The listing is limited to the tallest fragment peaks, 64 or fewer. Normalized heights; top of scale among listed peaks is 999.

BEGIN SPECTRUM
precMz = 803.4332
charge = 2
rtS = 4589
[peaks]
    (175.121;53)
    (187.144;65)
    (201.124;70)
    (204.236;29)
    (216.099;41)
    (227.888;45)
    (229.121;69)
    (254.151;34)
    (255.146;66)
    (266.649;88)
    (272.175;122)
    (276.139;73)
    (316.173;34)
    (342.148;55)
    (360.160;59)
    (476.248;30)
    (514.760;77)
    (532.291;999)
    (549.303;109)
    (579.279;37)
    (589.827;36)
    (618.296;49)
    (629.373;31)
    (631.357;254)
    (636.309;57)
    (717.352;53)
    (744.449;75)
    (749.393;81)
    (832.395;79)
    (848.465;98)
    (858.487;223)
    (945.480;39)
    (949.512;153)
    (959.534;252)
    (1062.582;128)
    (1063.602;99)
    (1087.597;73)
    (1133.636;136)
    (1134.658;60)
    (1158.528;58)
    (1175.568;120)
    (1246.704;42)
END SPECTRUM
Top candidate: EVMLALTVLETC[Carbamidomethyl]VK (0.99)
Mods: carbamidomethylation on C12 | Chemical formula: C70H124N16O22S2 | Calculated monoisotopic mass: 1604.8518 Da | Precursor mass error: +0.1 ppm | Cleavages seen: 7 of 13 | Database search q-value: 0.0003 | Precursor neutral mass: 1604.852 Da
Assignments: {"201.124": "a2", "229.121": "b2", "316.173": "int MLA", "342.148": "b3-H2O", "360.160": "b3", "618.296": "y5-H2O", "636.309": "y5", "749.393": "y6", "848.465": "y7", "949.512": "y8", "1133.636": "y10"}
Likely interfering peptide: FDGALNVDLTEFQTNLVPYPR (3+), giving y1 175.121, y2 272.175, y4 532.291, y6 744.449, b8 832.395, y7 858.487, b9 945.480, y9 1087.597, b11 1175.568

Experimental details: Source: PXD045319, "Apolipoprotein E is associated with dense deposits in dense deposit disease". Species: Homo sapiens. Experimental condition: material: laser-microdissected glomeruli (FFPE kidney biopsy); clinical group: C3 glomerulonephritis. The peptides result from digestion with trypsin.